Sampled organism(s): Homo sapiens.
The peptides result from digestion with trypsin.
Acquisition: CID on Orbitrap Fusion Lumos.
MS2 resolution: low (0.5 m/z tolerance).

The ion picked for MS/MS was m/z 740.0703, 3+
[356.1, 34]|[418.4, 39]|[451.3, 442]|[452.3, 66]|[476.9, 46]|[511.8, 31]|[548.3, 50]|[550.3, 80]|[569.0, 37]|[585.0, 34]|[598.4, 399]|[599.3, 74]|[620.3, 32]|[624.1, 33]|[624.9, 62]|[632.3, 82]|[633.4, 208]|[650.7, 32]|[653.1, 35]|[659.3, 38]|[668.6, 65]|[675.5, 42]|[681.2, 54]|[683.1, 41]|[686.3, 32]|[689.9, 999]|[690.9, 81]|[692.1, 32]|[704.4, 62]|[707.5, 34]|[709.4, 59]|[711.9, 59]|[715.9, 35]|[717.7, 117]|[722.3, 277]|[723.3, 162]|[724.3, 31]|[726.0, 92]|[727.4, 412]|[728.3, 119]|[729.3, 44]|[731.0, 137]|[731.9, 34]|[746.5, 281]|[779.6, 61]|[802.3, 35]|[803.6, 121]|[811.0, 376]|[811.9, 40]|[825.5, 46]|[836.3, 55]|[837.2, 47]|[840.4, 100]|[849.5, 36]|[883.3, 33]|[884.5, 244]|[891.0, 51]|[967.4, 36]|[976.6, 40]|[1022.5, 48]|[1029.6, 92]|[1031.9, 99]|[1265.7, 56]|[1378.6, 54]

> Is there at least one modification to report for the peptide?
Yes. On the peptide: a TMTpro tag on the N-terminus, oxidation on M6 and a TMTpro tag on K13.

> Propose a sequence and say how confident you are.
[TMTpro]-LLDDNM[Oxidation]DQLIEFK[TMTpro] 0.99

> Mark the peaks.
  418.4 b1
  451.3 y1
  452.3 y1 isotope
  511.8 b6++
  598.4 y2
  599.3 y2 isotope
  633.4 b8++
  689.9 b9++
  709.4 y3-H2O
  727.4 y3
  728.3 y3 isotope
  746.5 b10++
  811.0 b11++
  840.4 y4
  884.5 b12++
  1022.5 b6
  1265.7 b8
  1378.6 b9

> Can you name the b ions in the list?
b1, b6, b8, b9, b10, b11 and b12.